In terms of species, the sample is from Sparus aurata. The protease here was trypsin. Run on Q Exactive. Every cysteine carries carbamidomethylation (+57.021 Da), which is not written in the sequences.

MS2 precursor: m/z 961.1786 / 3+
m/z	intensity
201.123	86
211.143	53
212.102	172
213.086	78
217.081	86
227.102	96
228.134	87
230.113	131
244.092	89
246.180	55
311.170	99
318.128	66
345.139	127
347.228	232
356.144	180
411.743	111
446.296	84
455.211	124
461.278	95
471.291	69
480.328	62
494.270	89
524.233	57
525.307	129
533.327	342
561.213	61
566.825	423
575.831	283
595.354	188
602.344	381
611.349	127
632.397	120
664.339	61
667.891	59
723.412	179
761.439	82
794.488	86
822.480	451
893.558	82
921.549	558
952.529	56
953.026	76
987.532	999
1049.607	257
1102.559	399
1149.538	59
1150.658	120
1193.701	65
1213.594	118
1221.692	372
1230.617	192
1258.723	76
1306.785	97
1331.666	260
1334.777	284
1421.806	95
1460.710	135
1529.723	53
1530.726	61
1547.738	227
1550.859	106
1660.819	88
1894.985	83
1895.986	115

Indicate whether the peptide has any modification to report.
Negative.

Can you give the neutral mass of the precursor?
Taking the proton mass 1.00728 off the m/z and then multiplying by 3 gives 2880.514 Da.

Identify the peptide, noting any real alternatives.
  RPLIDQVVQTALSETQDPEEVSVTVK [99%]

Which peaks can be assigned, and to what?
246.18,y2
347.23,y3
446.30,y4
533.33,y5
632.40,y6
761.44,y7
987.53,y9
494.27,y9^2
1102.56,y10
1230.62,y11
1331.67,y12
1460.71,y13
1547.74,y14
1660.82,y15
480.33,b4
595.35,b5
723.41,b6
822.48,b7
411.74,b7^2
921.55,b8
461.28,b8^2
1049.61,b9
525.31,b9^2
1150.66,b10
575.83,b10^2
1221.69,b11
611.35,b11^2
1334.78,b12
667.89,b12^2
1421.81,b13
1550.86,b14
1894.99,b17
1213.59,y11-17
1529.72,y14-18
566.83,b10-18^2
602.34,b11-18^2
794.49,a7
893.56,a8
1193.70,a11
1306.79,a12
201.12,int(LS)
211.14,int(PL)
212.10,int(QT-18)
213.09,int(DP)
217.08,int(SE)
227.10,int(PE)
228.13,int(QV)
230.11,int(QT)
244.09,int(DQ)
318.13,int(SET)
345.14,int(TQD)
356.14,int(PEE)
455.21,int(PEEV)
1530.73,y14-18 M+1
1895.99,b17 M+1

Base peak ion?
The ion y9 accounts for m/z 987.532: the last 9 residues (PEEVSVTVK), charge 1+.

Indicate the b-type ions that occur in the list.
b4, b5, b6, b7, b8, b9, b10, b11, b12, b13, b14 and b17.

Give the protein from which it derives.
Clathrin heavy chain (cltca, A0A671V0B5), residues 973 to 998; number of other genes with the same peptide: 1.

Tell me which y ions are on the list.
y2, y3, y4, y5, y6, y7, y9, y10, y11, y12, y13, y14 and y15.